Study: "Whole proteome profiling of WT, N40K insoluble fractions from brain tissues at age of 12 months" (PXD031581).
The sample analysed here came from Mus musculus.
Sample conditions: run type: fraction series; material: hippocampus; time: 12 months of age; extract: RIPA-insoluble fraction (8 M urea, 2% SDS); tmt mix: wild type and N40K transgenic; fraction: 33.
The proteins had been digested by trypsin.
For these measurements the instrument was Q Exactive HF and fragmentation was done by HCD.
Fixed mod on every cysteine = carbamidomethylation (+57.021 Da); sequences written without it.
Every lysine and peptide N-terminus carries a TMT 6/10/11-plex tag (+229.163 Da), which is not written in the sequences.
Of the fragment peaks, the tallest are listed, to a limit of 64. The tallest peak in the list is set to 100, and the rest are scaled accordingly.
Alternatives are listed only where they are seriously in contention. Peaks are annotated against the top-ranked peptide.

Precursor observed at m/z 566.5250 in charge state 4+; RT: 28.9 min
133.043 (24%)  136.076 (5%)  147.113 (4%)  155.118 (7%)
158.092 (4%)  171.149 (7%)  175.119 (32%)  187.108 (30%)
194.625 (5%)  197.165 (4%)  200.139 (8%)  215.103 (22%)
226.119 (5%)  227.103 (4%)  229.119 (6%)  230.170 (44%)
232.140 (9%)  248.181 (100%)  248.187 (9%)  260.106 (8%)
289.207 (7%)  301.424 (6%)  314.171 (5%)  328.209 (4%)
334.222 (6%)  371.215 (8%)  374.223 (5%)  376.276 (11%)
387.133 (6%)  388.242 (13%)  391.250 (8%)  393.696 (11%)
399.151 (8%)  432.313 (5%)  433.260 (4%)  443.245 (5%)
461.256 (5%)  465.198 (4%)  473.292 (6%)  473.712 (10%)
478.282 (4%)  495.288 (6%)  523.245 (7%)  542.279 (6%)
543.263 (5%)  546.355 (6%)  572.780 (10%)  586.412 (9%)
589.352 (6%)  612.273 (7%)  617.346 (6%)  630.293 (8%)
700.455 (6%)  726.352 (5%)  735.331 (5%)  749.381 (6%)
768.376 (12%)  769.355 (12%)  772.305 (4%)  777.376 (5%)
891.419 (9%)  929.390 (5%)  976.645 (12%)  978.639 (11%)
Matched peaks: 175.119 y(1), 388.242 y(3), 194.625 y(3)^2, 393.696 y(7)^2, 473.712 y(8)^2, 523.245 y(9)^2, 572.780 y(10)^2, 630.293 y(11)^2, 473.292 b(3), 617.346 b(5), 777.376 b(6), 891.419 b(7), 158.092 y(1)-NH3, 371.215 y(3)-NH3, 542.279 y(5)-H2O, 543.263 y(5)-NH3, 768.376 y(7)-H2O, 769.355 y(7)-NH3, 929.390 y(8)-NH3, 465.198 y(8)-NH3^2, 589.352 a(5), 749.381 a(6), 314.171 internal-DVV, 387.133 internal-CPE, 399.151 internal-PEGD, 612.273 internal-PEGDGR, 133.043 immonium C(cam), 230.170 intact tag
Hits:
1. GVSGSCNIDVVCPEGDGRR	99%
PTMs: only the fixed ones; Elemental formula: C87[13C]4H152N29[15N]O33S2; Precursor mass error: +1.1 ppm; Explained intensity: 44%; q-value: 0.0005